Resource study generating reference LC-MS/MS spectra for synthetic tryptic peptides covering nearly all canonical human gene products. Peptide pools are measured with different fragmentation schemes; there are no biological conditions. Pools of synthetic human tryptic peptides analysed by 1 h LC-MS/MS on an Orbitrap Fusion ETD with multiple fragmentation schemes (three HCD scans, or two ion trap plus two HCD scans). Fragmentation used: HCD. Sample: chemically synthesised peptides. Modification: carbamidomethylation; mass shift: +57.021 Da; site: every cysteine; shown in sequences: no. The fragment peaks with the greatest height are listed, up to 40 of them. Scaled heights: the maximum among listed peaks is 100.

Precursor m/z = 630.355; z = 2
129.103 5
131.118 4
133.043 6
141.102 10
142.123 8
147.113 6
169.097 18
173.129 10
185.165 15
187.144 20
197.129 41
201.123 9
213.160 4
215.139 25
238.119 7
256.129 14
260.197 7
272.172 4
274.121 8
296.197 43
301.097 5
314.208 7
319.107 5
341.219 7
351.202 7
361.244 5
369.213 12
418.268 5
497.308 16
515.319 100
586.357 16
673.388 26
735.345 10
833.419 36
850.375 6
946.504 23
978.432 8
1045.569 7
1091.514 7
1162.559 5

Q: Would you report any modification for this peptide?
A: No, none.

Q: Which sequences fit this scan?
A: LTVLCSAPGTLK 0.99

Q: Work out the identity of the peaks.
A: 129.103 [y1-H2O]; 133.043 [imm C(cam)]; 141.102 [internal-AP-CO]; 147.113 [y1]; 169.097 [internal-AP]; 173.129 [internal-TV-CO]; 185.165 [internal-VL-CO]; 187.144 [a2]; 197.129 [b2-H2O]; 201.123 [internal-TV]; 213.160 [internal-VL]; 215.139 [b2]; 238.119 [internal-SAP-H2O]; 256.129 [internal-SAP]; 260.197 [y2]; 274.121 [internal-LC]; 296.197 [b3-H2O]; 301.097 [internal-CSA-H2O]; 314.208 [b3]; 319.107 [internal-CSA]; 361.244 [y3]; 369.213 [internal-PGTL]; 418.268 [y4]; 497.308 [y5-H2O]; 515.319 [y5]; 586.357 [y6]; 673.388 [y7]; 833.419 [y8]; 946.504 [y9]; 1045.569 [y10]

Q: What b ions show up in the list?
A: b2 and b3.

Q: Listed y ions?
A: y1, y2, y3, y4, y5, y6, y7, y8, y9 and y10.